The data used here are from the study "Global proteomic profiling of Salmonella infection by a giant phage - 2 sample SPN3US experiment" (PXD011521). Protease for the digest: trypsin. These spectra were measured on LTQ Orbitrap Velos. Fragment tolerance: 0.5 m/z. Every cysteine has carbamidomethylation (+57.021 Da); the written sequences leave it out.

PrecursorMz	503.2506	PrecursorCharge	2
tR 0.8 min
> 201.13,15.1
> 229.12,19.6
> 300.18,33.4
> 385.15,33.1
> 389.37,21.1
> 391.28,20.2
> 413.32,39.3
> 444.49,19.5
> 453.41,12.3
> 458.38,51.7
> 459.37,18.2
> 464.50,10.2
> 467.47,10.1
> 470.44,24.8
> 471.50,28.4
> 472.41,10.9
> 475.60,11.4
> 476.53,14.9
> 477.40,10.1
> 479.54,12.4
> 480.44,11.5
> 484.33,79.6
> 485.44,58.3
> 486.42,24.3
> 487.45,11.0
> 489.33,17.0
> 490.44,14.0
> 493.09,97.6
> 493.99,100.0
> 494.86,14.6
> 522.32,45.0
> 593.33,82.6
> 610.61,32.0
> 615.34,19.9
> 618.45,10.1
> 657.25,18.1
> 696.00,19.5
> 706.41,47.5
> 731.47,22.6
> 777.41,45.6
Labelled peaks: 391.28 (y_3 +SER), 522.32 (y_4 +M), 593.33 (y_5 +A), 706.41 (y_6 +L), 777.41 (y_7 +A), 389.37 (y_7^2), 229.12 (b_2 +DL), 300.18 (b_3 +A), 413.32 (b_4 +L), 484.33 (b_5 +A), 615.34 (b_6 +M), 201.13 (a_2), 493.99 (prec-H2O^2)
Potential peptides:
1. DLALAMSER (confident, 99%)
Explained intensity: 48%
Cleavages seen: 5 of 8
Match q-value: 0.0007
Measured neutral mass: 1004.487 Da
Residues the ladder does not order: D1-L2, S7-R9